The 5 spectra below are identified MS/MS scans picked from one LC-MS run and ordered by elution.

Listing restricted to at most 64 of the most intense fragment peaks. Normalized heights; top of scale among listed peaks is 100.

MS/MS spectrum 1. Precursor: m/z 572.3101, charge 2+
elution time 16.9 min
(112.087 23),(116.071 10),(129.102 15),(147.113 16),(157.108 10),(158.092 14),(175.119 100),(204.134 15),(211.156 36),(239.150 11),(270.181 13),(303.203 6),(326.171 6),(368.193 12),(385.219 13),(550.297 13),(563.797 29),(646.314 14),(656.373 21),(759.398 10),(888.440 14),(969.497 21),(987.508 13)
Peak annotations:
| m/z | ion |
|---|---|
| 175.12 | y1+ +R |
| 759.40 | y6+ |
| 888.44 | y7+ +E |
| 987.51 | y8+ +V |
| 385.22 | b3+ +RVE |
| 969.50 | b8+ |
| 157.11 | y1-H2O+ |
| 158.09 | y1-NH3+ |
| 239.15 | b2-NH3+ |
| 368.19 | b3-NH3+ |
| 563.80 | parent-NH3++ |
| 112.09 | R-NH3 immonium |
Best candidate: RVEEQ(+0.98)VNLR
How sure: probable
Other contenders: RVEEQVN(+0.98)LR (outside chance)
Modified residues: deamidation on Q5
Elemental formula: C47H82N16O17
Calculated monoisotopic mass: 1142.6044 Da
Protein: Spectrin beta chain, erythrocytic (Sptb, P15508)
Position in protein: 1415-1423

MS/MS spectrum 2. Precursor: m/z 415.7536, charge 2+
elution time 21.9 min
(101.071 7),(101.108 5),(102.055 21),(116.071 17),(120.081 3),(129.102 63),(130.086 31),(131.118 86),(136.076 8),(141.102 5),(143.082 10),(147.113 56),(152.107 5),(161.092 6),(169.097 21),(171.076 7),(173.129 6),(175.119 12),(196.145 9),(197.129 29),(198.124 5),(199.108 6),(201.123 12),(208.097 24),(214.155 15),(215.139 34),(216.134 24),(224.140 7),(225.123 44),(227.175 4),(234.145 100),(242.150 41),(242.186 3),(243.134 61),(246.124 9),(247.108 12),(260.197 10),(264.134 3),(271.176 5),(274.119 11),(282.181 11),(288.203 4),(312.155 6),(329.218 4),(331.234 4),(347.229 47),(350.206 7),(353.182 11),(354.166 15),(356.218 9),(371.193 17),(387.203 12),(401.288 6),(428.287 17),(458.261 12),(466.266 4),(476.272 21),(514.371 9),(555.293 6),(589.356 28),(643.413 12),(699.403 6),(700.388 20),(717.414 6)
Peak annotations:
| m/z | ion |
|---|---|
| 147.11 | y1+ +K |
| 234.15 | y2+ +S |
| 347.23 | y3+ +L |
| 476.27 | y4+ +E |
| 589.36 | y5+ +L |
| 717.41 | y6+ +Q |
| 242.15 | b2+ +LQ |
| 129.10 | y1-H2O+ |
| 130.09 | y1-NH3+ |
| 216.13 | y2-H2O+ |
| 329.22 | y3-H2O+ |
| 458.26 | y4-H2O+ |
| 699.40 | y6-H2O+ |
| 700.39 | y6-NH3+ |
| 350.21 | y6-H2O++ |
| 224.14 | b2-H2O+ |
| 225.12 | b2-NH3+ |
| 466.27 | b4-H2O+ |
| 214.16 | a2+ |
| 173.13 | internal LS-CO |
| 201.12 | internal LS |
| 215.14 | internal LE-CO |
| 243.13 | internal LE |
| 353.18 | internal QLE-H2O |
| 356.22 | internal LEL |
| 371.19 | internal QLE |
| 101.07 | Q immonium |
| 101.11 | K immonium |
| 102.06 | E immonium |
Best candidate: LQLELSK
How sure: probable
Other contenders: none
Modified residues: none
Elemental formula: C37H67N9O12
Calculated monoisotopic mass: 829.4909 Da

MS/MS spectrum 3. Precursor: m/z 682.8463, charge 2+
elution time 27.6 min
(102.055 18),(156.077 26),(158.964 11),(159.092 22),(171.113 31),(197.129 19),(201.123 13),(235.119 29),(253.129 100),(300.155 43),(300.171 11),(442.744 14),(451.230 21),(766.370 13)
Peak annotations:
| m/z | ion |
|---|---|
| 156.08 | y1+ +H |
| 253.13 | y2+ +P |
| 451.23 | y4+ +PT |
| 766.37 | y7+ +VTD |
| 171.11 | b2+ +LG |
| 300.16 | b3+ +E |
| 235.12 | y2-H2O+ |
| 201.12 | internal VT |
| 300.17 | internal LW |
| 102.06 | E immonium |
| 159.09 | W immonium |
Best candidate: LGELWVTDPTPH
How sure: secure
Other contenders: none
Modified residues: none
Elemental formula: C63H93N15O19
Calculated monoisotopic mass: 1363.6772 Da

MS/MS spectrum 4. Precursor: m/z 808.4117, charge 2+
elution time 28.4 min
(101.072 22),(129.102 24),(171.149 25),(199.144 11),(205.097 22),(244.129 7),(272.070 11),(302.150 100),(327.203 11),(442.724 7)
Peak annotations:
| m/z | ion |
|---|---|
| 205.10 | y1+ +W |
| 302.15 | y2+ +P |
| 199.14 | b2+ +VV |
| 327.20 | b3+ +Q |
| 171.15 | a2+ |
| 244.13 | internal DK |
| 101.07 | Q immonium |
Best candidate: VVQC(+57.02)SDLGLDKVPW
How sure: probable
Other contenders: none
Modified residues: carbamidomethylation on C4
Elemental formula: C72H114N18O22S
Calculated monoisotopic mass: 1614.8076 Da
Protein: Decorin (Dcn, P28654)
Position in protein: 59-72

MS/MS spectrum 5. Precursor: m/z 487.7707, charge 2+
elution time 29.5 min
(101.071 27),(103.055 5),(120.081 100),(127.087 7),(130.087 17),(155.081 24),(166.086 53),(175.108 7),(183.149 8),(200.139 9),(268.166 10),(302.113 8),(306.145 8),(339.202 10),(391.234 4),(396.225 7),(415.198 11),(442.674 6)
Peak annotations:
| m/z | ion |
|---|---|
| 166.09 | y1+ +F |
| 155.08 | b2+ +GP |
| 268.17 | b3+ +L |
| 396.23 | b4+ +Q |
| 127.09 | a2+ |
| 339.20 | internal PLQ |
| 101.07 | Q immonium |
| 120.08 | F immonium |
Best candidate: GPLQSVQVF
How sure: secure
Other contenders: none
Modified residues: none
Elemental formula: C45H71N11O13
Calculated monoisotopic mass: 973.5233 Da
Protein: Small ribosomal subunit protein uS9 (Rps16, P14131)
Position in protein: 5-13

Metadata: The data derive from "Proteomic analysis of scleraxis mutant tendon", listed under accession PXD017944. Species of origin: Mus musculus. Conditions of this sample: material: plantaris tendon; genotype: wild type; treatment: mechanical overload; time: 7 days overload; extract: 4 M guanidine-HCl soluble fraction. Digestion protease: trypsin. The mass spectrometer was Q Exactive.